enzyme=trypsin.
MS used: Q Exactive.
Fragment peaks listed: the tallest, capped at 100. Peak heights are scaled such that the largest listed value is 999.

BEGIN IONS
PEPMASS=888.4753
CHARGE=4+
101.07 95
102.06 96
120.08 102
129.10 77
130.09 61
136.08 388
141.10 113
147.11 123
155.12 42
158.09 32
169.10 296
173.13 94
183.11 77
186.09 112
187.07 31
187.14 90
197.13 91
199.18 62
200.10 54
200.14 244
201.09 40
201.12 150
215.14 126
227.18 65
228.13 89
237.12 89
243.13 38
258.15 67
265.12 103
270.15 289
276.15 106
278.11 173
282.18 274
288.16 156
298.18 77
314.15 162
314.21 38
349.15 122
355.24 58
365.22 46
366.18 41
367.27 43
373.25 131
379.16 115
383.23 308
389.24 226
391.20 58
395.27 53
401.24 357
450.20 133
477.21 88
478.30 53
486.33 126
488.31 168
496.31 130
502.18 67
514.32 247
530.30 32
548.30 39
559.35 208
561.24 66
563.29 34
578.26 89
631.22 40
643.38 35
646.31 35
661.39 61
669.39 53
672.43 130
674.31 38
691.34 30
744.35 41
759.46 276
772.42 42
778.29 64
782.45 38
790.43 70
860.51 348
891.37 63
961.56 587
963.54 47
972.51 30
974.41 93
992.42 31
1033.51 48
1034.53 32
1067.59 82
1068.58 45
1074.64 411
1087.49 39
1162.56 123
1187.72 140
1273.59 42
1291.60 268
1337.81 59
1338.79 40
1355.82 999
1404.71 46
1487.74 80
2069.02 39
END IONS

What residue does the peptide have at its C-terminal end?
It is lysine (K).

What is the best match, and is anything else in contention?
LSSLIFEGDAEELTLTYNAQPALLTTSIAVLEK
Certainty: firm

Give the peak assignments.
{"imm Q": 101.07, "imm E": 102.06, "imm F": 120.08, "y1-H2O": 129.10, "y1-NH3": 130.09, "imm Y": 136.08, "internal-PA-CO": 141.10, "y1": 147.11, "internal-NA-CO": 158.09, "internal-PA": 169.10, "a2": 173.13, "b2-H2O": 183.11, "internal-NA": 186.09, "internal-EG": 187.07, "internal-LT-CO": 187.14, "internal-LT-H2O": 197.13, "internal-LI-CO": 199.18, "internal-AQ": 200.10, "internal-AE": 201.09, "b2": 201.12, "internal-LT": 215.14, "internal-LI": 227.18, "internal-TY-CO": 237.12, "internal-EL": 243.13, "y2-H2O": 258.15, "internal-TY": 265.12, "b3-H2O": 270.15, "y2": 276.15, "internal-YN": 278.11, "internal-PAL": 282.18, "b3": 288.16, "internal-NAQ": 314.15, "internal-SLI": 314.21, "internal-YNA": 349.15, "a4": 373.25, "internal-TYN": 379.16, "b4-H2O": 383.23, "y3": 389.24, "internal-PALL": 395.27, "b4": 401.24, "internal-TYNA": 450.20, "internal-YNAQ": 477.21, "a5": 486.33, "y4": 488.31, "b5-H2O": 496.31, "b5": 514.32, "y5": 559.35, "b6-H2O": 643.38, "b6": 661.39, "y6": 672.43, "y7": 759.46, "b7-H2O": 772.42, "b7": 790.43, "y8": 860.51, "y9": 961.56, "b10": 1033.51, "y10": 1074.64, "b11": 1162.56, "y11": 1187.72, "b12-H2O": 1273.59, "b12": 1291.60, "y13-H2O": 1337.81, "y13-NH3": 1338.79, "y13": 1355.82, "b13": 1404.71, "b14-H2O": 1487.74}

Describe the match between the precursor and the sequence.
The theoretical m/z is 888.4749, which gives an error of +0.4 ppm.

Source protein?
Malonyl CoA-acyl carrier protein transacylase (fabD, P71019), residues 44 to 76.